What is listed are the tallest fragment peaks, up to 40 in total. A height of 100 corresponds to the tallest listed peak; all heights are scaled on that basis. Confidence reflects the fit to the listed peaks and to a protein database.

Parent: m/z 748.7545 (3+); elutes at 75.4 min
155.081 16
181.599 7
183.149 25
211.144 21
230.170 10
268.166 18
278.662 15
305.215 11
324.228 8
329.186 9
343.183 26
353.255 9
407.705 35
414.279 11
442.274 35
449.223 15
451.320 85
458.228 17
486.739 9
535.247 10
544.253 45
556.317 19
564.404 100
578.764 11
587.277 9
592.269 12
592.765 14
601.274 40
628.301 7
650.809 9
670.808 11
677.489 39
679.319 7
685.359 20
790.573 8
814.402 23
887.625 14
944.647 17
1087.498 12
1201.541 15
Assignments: 451.32 -> y1 +K[TMTpro], 564.40 -> y2 +I, 677.49 -> y3 +I, 790.57 -> y4 +L, 887.63 -> y5 +P, 944.65 -> y6 +G, 442.27 -> b1 +[TMTpro]-H, 556.32 -> b2 +N, 278.66 -> b2²⁺, 685.36 -> b3 +E, 343.18 -> b3²⁺, 814.40 -> b4 +E, 407.71 -> b4²⁺, 458.23 -> b5²⁺ +T, 486.74 -> b6²⁺ +G, 1087.50 -> b7 +D, 544.25 -> b7²⁺, 1201.54 -> b8 +N, 601.27 -> b8²⁺, 650.81 -> b9²⁺ +V, 679.32 -> b10²⁺ +G, 449.22 -> b5-H2O²⁺, 535.25 -> b7-H2O²⁺, 592.27 -> b8-H2O²⁺, 592.77 -> b8-NH3²⁺, 670.81 -> b10-NH3²⁺, 414.28 -> a1, 155.08 -> int GP, 183.15 -> int PL-CO, 211.14 -> int PL, 268.17 -> int GPL, 324.23 -> int PLI, 305.22 -> cleaved tag
Proposed sequence: [TMTpro]-HNEETGDNVGPLIIK[TMTpro]
Estimated confidence: 99%
Elemental formula: C86[13C]14H164N22[15N]4O31 | Theoretical neutral mass: 2243.2407 Da | Share of listed intensity explained: 92% | Cleavages seen: 14 of 14 | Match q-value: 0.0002 | Protein's organism: Mus musculus | Order taken from the database: none

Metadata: The sample was taken from Mus musculus. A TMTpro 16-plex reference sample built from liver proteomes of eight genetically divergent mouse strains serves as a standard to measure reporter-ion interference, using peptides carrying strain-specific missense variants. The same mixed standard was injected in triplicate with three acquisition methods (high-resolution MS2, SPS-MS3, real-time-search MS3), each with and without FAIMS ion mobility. Enzyme: trypsin. Acquired on Orbitrap Eclipse with HCD.